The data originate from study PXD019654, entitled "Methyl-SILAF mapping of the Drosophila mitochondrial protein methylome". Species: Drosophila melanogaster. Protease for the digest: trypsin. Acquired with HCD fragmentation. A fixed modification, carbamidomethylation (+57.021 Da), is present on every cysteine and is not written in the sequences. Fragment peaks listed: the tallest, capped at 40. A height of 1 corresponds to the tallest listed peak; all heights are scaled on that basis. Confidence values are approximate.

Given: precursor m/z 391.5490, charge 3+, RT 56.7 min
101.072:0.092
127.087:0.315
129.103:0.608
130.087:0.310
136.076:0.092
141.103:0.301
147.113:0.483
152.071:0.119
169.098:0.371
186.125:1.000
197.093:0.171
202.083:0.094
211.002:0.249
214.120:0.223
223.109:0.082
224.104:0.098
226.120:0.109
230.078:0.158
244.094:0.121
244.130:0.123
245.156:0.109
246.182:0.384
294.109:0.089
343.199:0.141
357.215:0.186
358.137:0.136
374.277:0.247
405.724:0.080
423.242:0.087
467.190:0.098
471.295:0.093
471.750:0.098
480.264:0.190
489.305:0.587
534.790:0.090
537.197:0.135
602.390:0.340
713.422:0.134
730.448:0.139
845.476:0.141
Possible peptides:
* NVNDQIDKVK 0.99
Monoisotopic mass: 1171.6197 Da | Bond coverage: 8 of 9 | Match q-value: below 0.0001 | From protein: MICOS complex subunit Mic60 (Mitofilin, P91928) | Location: 128-137 | Measured neutral mass: 1171.625 Da
Fragment matches: 101.072 [immonium Q], 129.103 [y1-H2O], 130.087 [y1-NH3], 147.113 [y1], 186.125 [a2], 197.093 [b2-NH3], 202.083 [int ND-CO], 214.120 [b2], 230.078 [int ND], 244.094 [int DQ], 244.130 [int DK], 245.156 [y4++], 246.182 [y2], 343.199 [int DKV], 357.215 [y6-NH3++], 358.137 [int NDQ], 374.277 [y3], 423.242 [y7++], 471.295 [y4-H2O], 471.750 [y8-NH3++], 480.264 [y8++], 489.305 [y4], 602.390 [y5], 713.422 [y6-NH3], 730.448 [y6], 845.476 [y7]